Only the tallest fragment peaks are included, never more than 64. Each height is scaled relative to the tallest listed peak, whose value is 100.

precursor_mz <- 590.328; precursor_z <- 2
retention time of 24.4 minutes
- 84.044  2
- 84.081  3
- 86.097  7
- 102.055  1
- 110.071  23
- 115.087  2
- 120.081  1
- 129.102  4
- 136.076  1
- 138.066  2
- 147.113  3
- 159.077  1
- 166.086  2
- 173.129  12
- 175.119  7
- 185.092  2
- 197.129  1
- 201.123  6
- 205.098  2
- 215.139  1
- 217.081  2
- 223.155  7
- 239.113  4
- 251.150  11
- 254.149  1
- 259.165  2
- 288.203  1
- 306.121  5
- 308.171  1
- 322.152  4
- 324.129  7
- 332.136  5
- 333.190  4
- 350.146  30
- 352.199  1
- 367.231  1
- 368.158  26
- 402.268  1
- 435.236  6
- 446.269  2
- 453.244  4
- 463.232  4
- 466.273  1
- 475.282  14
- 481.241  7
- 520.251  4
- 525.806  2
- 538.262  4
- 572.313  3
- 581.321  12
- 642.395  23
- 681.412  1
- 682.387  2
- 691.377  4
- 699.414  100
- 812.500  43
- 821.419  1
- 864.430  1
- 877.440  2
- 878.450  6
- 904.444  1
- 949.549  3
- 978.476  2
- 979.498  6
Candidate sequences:
1) ETHLGPVISAR | 99%
Mods: none | Molecular formula: C51H86N16O16 | Theoretical neutral mass: 1178.6408 Da | Bonds covered: 8 of 10 | Organism: Sordaria macrospora | Neutral mass: 1178.641 Da
What each peak is:
Imm-E-H2O	84.044
Imm-L/I	86.097
a(1)	102.055
Imm-H	110.071
int SA	159.077
int IS-CO	173.129
y(1)	175.119
int PV	197.129
int IS	201.123
int HL-CO	223.155
int TH	239.113
int HL	251.150
int GPV	254.149
int HLG	308.171
y(3)	333.190
b(3)-H2O	350.146
int THL	352.199
int LGPV	367.231
b(3)	368.158
y(4)	446.269
a(4)	453.244
b(4)-H2O	463.232
y(9)-H2O(2+)	466.273
y(9)(2+)	475.282
b(4)	481.241
b(5)-H2O	520.251
y(10)(2+)	525.806
b(5)	538.262
parent-H2O(2+)	581.321
y(6)	642.395
y(7)-NH3	682.387
y(7)	699.414
y(8)	812.500
y(9)	949.549

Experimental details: The sample material stems from Sordaria macrospora. Proteins were digested with trypsin.